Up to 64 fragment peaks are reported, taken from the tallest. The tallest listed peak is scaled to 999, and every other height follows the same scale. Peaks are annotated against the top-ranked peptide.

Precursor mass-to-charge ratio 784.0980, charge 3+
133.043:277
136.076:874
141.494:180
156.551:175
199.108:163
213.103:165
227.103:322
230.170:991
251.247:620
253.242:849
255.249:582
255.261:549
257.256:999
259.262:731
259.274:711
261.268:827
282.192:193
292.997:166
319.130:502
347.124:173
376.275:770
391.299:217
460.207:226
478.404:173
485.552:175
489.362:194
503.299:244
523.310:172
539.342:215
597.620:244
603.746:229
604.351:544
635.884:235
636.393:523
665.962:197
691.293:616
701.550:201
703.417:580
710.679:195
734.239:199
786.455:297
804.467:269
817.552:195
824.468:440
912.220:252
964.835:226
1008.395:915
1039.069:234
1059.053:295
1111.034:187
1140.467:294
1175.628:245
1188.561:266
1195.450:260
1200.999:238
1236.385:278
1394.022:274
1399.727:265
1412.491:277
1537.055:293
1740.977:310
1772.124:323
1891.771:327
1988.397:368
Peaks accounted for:
| m/z | ion |
|---|---|
| 136.076 | Imm-Y |
| 230.170 | tag ion |
| 376.275 | y1 |
| 503.299 | b3 |
| 539.342 | y2 |
| 604.351 | b4 |
| 636.393 | y3 |
| 703.417 | b5 |
| 786.455 | b6-H2O |
| 804.467 | b6 |
| 1175.628 | b9 |
Best match: [TMT6plex]-SSVTVTIEELPEEAPYK[TMT6plex], 99%
PTMs: a TMT 6/10/11-plex tag on the N-terminus and a TMT 6/10/11-plex tag on K17
Chemical formula: C100[13C]8H174N20[15N]2O35
Matched intensity: 24%
Bond coverage: 8 of 16
Source protein: Neural-cadherin (MGAL_10B017719, A0A8B6EUY3)
Taxon: Mytilus galloprovincialis
Measured neutral mass: 2349.272 Da
Order not fixed by the main ion series: S1-V3, I7-E9, L10-A14

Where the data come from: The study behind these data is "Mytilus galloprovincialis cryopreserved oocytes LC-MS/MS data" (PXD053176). Biological source: Mytilus galloprovincialis. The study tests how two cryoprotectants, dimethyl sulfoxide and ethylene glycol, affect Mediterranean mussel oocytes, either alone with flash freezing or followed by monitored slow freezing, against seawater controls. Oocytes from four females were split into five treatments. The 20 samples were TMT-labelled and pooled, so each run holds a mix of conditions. Sample details: material: oocytes; multiplexed conditions: seawater control, DMSO 1.5 M, ethylene glycol 1.5 M, each cryoprotectant with flash freezing or monitored slow freezing; fraction: 3. Enzyme: trypsin. Source instrument: LTQ Orbitrap Elite.